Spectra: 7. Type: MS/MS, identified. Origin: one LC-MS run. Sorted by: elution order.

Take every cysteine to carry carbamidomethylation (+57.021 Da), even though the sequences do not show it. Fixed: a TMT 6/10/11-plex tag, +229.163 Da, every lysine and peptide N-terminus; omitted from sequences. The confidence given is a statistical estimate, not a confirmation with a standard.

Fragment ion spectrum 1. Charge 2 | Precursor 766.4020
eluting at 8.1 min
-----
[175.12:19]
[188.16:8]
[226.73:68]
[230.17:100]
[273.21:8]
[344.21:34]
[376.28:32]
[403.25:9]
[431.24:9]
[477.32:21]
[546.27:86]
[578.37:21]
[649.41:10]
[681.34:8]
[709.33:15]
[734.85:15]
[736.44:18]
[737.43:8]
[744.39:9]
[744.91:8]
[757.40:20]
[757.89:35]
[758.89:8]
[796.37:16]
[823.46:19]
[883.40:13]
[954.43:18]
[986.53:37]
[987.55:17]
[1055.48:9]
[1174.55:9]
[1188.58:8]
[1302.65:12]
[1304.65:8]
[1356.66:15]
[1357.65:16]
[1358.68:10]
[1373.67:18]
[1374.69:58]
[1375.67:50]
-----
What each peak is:
mz,ion
376.28,y1 +K
477.32,y2 +T
578.37,y3 +T
649.41,y4 +A
736.44,y5 +S
823.46,y6 +S
986.53,y7 +Y
1188.58,y9 +SD
344.21,b1 +N
431.24,b2 +S
546.27,b3 +D
709.33,b4 +Y
796.37,b5 +S
883.40,b6 +S
954.43,b7 +A
1055.48,b8 +T
403.25,a2
681.34,a4
757.40,precursor-H2O++
757.89,precursor-NH3++
230.17,intact tag
737.43,y5 isotope
987.55,y7 isotope
Potential peptides:
1) NSDYSSATTK 99%
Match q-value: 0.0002

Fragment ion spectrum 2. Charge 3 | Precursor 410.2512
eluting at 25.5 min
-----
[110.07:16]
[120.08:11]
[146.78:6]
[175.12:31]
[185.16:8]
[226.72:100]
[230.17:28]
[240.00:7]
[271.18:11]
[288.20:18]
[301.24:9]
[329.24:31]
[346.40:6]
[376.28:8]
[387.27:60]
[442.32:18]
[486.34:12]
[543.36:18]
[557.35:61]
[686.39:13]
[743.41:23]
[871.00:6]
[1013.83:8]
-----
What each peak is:
mz,ion
175.12,y1 +R
288.20,y2 +I
387.27,y3 +V
486.34,y4 +V
543.36,y5 +G
329.24,b1 +V
442.32,b2 +L
557.35,b3 +D
686.39,b4 +E
743.41,b5 +G
271.18,y2-NH3
301.24,a1
230.17,intact tag
Potential peptides:
1) VLDEGVVIR 99%
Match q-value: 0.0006

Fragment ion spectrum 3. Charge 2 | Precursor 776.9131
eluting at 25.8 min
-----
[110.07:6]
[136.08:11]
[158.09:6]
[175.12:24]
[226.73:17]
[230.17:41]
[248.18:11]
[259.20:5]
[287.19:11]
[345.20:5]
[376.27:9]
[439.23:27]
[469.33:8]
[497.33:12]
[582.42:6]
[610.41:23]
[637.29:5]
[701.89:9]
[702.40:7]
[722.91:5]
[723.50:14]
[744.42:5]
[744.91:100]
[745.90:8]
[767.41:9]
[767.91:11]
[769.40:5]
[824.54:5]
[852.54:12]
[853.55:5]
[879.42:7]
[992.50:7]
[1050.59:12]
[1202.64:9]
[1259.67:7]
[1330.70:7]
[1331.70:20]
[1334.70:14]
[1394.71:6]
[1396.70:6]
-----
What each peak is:
mz,ion
175.12,y1 +R
439.23,y3 +TY
287.19,b1 +G
497.33,b3 +PI
610.41,b4 +I
723.50,b5 +L
852.54,b6 +E
158.09,y1-NH3
637.29,y5-CH4SO
879.42,y7-CH4SO
992.50,y8-CH4SO
1202.64,y10-CH4SO
1050.59,b8-CH4SO
259.20,a1
469.33,a3
582.42,a4
824.54,a6
744.91,precursor-CH4SO++
767.91,precursor-H2O++
136.08,imm Y
230.17,intact tag
853.55,b6 isotope
Potential peptides:
1) GPIILEM(+15.99)DTYR 99%
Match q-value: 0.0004

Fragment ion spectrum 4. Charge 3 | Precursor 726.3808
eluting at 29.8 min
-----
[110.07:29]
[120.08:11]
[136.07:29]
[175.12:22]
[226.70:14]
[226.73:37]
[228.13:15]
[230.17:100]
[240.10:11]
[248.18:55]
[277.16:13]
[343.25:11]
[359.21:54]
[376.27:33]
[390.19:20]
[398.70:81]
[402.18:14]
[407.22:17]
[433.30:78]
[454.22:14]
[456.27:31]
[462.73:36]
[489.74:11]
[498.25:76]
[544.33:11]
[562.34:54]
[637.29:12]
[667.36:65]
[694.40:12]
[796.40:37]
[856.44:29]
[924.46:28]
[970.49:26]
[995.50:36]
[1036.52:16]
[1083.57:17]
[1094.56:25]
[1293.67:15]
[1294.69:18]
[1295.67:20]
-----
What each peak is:
mz,ion
376.27,y1 +K
433.30,y2 +G
562.34,y3 +E
856.44,y5 +MY
970.49,y6 +N
1083.57,y7 +L
359.21,b1 +E
456.27,b2 +P
667.36,b4 +PN
796.40,b5 +E
924.46,b6 +Q
995.50,b7 +A
1094.56,b8 +V
544.33,y3-H2O
228.13,internal-LN
637.29,internal-PPNEQA
136.07,imm Y
230.17,intact tag
Potential peptides:
1) EPPNEQAVLNMYEGK 99%
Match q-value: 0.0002

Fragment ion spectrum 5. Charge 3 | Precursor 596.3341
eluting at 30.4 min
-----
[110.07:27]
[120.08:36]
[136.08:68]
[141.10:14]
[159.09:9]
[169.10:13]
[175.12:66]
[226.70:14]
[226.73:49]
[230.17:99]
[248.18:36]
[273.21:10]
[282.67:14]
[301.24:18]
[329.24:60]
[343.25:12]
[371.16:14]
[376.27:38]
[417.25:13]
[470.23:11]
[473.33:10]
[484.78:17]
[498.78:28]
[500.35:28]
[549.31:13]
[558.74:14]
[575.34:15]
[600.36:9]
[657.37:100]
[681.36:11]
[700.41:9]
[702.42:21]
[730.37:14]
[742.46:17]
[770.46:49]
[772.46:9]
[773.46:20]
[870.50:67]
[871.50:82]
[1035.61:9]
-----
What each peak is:
mz,ion
175.12,y1 +R
500.35,y4 +VLI
702.42,y6 +SD
773.46,y7 +A
870.50,y8 +P
681.36,y13++
329.24,b1 +V
600.36,b4 +PSS
657.37,b5 +G
770.46,b6 +L
301.24,a1
742.46,a6
371.16,internal-PASD
470.23,internal-PASDV
230.17,intact tag
Potential peptides:
1) VPSSGLM(+15.99)PASDVLIR 99%
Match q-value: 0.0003

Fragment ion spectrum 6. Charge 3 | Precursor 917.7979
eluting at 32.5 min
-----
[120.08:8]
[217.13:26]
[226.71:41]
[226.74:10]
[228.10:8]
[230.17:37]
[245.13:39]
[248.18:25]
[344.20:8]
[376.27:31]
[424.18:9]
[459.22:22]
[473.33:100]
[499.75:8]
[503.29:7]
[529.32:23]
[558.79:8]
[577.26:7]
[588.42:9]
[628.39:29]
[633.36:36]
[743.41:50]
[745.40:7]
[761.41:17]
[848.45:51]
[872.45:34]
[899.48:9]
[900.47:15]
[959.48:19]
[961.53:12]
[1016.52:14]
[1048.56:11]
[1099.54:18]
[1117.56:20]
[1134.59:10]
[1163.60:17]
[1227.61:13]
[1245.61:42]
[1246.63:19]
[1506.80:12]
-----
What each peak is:
mz,ion
376.27,y1 +K
473.33,y2 +P
633.36,y3 +C
761.41,y4 +Q
848.45,y5 +S
961.53,y6 +L
1048.56,y7 +S
1163.60,y8 +D
529.32,b3 +VAE
628.39,b4 +V
743.41,b5 +D
872.45,b6 +E
959.48,b7 +S
1016.52,b8 +G
1117.56,b9 +T
1245.61,b10 +Q
1099.54,b9-H2O
1227.61,b10-H2O
217.13,internal-PF-CO
245.13,internal-PF
344.20,internal-PFV
459.22,internal-PFVD
120.08,imm F
230.17,intact tag
1246.63,b10 isotope
Potential peptides:
1) VAEVDESGTQPFVDSLSQCPK 99%
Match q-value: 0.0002

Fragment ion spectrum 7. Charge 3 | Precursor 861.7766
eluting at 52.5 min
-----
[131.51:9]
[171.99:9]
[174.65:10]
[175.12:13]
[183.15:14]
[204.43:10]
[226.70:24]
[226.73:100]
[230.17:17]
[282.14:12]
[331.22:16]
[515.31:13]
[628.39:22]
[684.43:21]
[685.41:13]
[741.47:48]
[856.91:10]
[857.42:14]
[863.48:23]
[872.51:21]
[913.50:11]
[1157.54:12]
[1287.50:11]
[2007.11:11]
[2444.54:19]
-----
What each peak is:
mz,ion
175.12,y1 +R
684.43,y5
913.50,y8 +GGD
331.22,b1 +T
515.31,b3 +PS
628.39,b4 +L
741.47,b5 +L
872.51,b6 +M
282.14,internal-PPS
230.17,intact tag
Potential peptides:
1) TPSLLMPPSPIM(+15.99)CGGDWPLLR 90%
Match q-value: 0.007

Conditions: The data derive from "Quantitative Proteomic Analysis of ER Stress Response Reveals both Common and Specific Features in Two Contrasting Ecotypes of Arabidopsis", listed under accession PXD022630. organism=Arabidopsis thaliana. Experimental condition: material: whole seedlings. Proteins were digested with trypsin. Precursors were fragmented using HCD; instrument: Q Exactive.